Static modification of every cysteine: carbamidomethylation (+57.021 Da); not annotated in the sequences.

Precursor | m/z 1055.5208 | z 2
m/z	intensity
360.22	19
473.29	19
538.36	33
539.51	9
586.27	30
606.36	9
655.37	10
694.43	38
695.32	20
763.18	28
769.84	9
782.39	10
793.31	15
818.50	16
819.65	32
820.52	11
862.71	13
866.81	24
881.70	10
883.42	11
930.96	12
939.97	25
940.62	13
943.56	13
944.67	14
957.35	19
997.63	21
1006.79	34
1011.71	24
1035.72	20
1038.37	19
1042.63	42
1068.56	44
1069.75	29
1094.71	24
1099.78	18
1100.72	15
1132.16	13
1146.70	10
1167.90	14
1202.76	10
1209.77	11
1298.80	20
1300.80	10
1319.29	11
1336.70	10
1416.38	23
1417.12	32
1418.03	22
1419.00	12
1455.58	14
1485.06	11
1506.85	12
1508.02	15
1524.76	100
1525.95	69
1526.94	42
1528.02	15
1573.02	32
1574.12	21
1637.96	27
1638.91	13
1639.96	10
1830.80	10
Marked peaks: no ion series assigned
ID: unknown
Neutral mass: 2109.027 Da

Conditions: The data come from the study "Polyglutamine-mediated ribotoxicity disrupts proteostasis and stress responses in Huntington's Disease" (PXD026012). The study's record names Homo sapiens and Mus musculus. The study asks how polyglutamine-expanded huntingtin disrupts translation, leading to ribosome pausing, collisions and eIF5A depletion in Huntington's disease models. Proteomics was done on isolated polysomes, including RNase-digested polysomes, and on detergent-resistant aggregate fractions from HD mouse brain and cultured cells. Conditions of this sample: method: CID, ion trap MS/MS peak list (MaxQuant). Digestion enzyme: trypsin. Expect fragment mass errors of up to 0.5 m/z.